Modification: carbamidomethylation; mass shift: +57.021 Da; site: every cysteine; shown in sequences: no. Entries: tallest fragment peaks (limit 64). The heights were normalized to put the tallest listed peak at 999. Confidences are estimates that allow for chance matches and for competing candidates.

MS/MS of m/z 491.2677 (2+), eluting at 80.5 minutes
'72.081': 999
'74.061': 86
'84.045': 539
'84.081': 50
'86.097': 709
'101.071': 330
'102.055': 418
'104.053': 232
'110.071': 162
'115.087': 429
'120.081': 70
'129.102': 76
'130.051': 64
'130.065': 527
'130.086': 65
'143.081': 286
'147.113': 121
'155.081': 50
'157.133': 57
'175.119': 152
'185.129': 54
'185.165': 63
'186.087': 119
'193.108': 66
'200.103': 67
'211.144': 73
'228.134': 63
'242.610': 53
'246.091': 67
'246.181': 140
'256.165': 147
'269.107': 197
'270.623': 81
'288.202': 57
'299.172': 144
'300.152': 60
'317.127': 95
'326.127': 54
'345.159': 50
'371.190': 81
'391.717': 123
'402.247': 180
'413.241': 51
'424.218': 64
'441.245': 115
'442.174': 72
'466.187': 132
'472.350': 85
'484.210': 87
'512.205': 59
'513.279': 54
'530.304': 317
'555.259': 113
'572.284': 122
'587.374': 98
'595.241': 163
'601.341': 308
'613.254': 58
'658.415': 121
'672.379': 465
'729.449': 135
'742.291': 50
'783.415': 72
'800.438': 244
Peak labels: y1 +R = 175.119; b3 +EQI = 371.190; a1 = 102.055; imm. E-18 = 84.045; imm. L/I = 86.097; imm. Q = 101.071; imm. H = 110.071
Rank 1: EQIIHWR - outside chance
Looks chimeric with: HMGWTEAADLIVK/3 at m/z 490.92, with y1 = 147.113; y2 = 246.181; b2 = 269.107; b3 = 326.127; y4 = 472.350; b4 = 512.205; y5 = 587.374; b5 = 613.254; y6 = 658.415; y7 = 729.449

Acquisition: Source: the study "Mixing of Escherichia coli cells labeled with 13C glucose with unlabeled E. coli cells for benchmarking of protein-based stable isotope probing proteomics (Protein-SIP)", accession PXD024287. The sample material stems from Escherichia coli. Benchmark for protein-based stable isotope probing (Protein-SIP) algorithms. Escherichia coli was grown to near-complete labeling on M9 glucose in which 1% or 10% of the glucose was single-carbon (13C2) or fully labeled (13C1-6) 13C glucose, in triplicate cultures. Labeled cells were then mixed with unlabeled cells at fixed ratios (50% to 99% unlabeled) to test quantification of partial labeling. Conditions of this sample: strain: K-12; material: cell pellet; medium: M9 minimal medium with glucose. The enzyme used for digestion was trypsin. Mass spectrometer: Q Exactive Plus. Fragmentation method: HCD.